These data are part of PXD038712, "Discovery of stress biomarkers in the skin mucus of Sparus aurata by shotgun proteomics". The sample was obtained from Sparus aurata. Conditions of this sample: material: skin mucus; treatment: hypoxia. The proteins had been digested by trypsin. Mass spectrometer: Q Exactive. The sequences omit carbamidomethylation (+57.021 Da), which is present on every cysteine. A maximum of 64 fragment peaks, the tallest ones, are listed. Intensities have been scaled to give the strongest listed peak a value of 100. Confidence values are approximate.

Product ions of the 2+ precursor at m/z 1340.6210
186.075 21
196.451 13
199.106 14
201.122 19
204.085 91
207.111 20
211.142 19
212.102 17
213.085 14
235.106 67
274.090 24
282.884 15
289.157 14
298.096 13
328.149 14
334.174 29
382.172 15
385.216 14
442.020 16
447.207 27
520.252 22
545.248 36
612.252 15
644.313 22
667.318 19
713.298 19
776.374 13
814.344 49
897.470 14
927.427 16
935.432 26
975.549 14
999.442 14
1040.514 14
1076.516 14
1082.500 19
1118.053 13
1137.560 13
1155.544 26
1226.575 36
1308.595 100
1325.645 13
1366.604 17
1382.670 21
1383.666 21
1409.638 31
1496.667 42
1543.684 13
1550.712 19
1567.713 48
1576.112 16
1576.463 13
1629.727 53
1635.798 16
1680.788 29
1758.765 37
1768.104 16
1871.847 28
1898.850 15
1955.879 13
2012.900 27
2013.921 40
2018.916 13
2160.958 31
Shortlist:
- GEVSSTTFLESCGVADLITTCYGGR | 0.99
PTMs: only the fixed ones
Formula: C112H178N30O42S2
Theoretical neutral mass: 2679.2156 Da
Bonds covered: 14 of 24
Protein match: Glycerol-3-phosphate dehydrogenase [NAD(+)] (LOC115577296, A0A671WUQ5)
Protein positions: 318-342
Observed mass: 2679.227 Da
Order not shown by the fragments: G1-T7, S11-C12, C21-Y22, G23-R25
Fragment matches:
ion	m/z
y3 +GGR	289.157
y5 +CY	612.252
y6 +T	713.298
y7 +T	814.344
y8 +I	927.427
y9 +L	1040.514
y10 +D	1155.544
y11 +A	1226.575
y12 +V	1325.645
y13 +G	1382.670
y15 +SC	1629.727
y16 +E	1758.765
y17 +L	1871.847
y18 +F	2018.916
y13 iso1	1383.666
Likely co-fragmented peptide: YAVWFGGSMLASTPEFYQVCHTK (2+), giving b2 235.106, b3 334.174, y3 385.216, b4 520.252, y4 545.248, y5 644.313, b5 667.318, y7 935.432, y8 1082.500, y10 1308.595, y11 1409.638, y12 1496.667, y13 1567.713, y14 1680.788, y17 1955.879, y18 2012.900